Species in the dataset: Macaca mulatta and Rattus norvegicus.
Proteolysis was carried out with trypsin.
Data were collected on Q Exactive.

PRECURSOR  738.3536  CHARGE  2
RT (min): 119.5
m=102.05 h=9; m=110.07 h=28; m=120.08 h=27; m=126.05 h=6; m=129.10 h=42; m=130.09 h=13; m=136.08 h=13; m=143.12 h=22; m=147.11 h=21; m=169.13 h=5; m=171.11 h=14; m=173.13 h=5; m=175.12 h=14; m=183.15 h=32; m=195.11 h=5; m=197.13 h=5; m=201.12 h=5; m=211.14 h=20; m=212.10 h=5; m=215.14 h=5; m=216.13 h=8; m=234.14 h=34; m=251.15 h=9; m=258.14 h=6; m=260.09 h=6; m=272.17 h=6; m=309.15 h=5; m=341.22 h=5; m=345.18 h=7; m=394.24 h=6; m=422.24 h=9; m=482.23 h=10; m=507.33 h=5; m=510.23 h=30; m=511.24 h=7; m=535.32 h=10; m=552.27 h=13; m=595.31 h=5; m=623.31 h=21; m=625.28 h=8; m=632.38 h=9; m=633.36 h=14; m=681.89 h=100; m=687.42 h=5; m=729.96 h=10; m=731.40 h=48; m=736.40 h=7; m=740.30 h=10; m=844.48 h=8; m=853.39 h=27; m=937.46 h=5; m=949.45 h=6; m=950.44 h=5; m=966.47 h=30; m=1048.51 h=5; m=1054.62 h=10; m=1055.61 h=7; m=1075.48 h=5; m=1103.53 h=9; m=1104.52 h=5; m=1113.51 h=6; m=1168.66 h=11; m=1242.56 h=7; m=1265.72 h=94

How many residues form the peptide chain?
It has 13 residues.

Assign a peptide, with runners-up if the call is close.
N[+0.9840]GSLHIIDDFESK - very high

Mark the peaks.
129.10 (y1-H2O); 234.14 (y2); 510.23 (b5); 110.07 (imm H); 120.08 (imm F); 853.39 (y7); 623.31 (b6); 147.11 (y1); 130.09 (y1-NH3); 552.27 (y9 2+); 740.30 (y6); 482.23 (a5); 102.05 (imm E); 1103.53 (y9); 216.13 (y2-H2O); 625.28 (y5); 345.18 (y3-H2O); 1242.56 (b11); 736.40 (b7); 260.09 (b3); 1113.51 (b10); 949.45 (y8-NH3); 258.14 (int GSL)

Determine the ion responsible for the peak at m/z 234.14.
m/z 234.14 is identified as y2, representing the last 2 residues (SK), charge 1+.

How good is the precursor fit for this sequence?
Referenced to the computed m/z of 738.3543, the error is -0.9 ppm.

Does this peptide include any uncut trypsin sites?
Count: 0.